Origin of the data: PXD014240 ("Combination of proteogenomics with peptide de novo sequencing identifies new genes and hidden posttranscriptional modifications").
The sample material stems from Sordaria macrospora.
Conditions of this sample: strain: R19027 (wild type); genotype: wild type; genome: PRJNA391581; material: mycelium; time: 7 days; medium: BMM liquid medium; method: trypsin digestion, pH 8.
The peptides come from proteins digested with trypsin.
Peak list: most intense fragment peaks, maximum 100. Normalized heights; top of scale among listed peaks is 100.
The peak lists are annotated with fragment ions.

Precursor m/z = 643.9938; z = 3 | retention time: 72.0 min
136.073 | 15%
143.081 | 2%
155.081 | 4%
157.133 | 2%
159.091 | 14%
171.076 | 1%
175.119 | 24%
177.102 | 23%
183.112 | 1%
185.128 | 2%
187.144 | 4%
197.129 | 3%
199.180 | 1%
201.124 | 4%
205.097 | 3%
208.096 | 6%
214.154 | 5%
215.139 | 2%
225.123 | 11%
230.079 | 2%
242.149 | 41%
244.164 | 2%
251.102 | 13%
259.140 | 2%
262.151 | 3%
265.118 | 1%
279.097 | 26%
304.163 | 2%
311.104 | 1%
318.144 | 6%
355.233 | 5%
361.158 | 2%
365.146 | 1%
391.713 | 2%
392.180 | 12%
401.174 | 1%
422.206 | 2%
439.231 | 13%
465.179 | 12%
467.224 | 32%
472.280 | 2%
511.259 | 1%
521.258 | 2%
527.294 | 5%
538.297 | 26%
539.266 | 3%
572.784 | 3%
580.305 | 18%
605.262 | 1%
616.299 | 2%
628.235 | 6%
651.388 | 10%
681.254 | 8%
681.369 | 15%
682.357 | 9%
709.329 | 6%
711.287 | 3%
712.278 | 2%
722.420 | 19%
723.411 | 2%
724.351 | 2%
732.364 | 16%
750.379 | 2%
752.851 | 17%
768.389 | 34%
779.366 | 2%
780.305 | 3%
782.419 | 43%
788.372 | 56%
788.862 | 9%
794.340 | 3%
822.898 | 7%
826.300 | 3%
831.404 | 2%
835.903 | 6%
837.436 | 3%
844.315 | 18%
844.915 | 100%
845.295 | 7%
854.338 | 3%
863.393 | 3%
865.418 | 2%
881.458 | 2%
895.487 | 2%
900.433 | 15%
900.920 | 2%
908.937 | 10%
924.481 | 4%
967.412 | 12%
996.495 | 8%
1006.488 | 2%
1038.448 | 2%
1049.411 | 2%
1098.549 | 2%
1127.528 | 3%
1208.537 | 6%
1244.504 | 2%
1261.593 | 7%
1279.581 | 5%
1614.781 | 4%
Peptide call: no confident match
Measured neutral mass: 1928.960 Da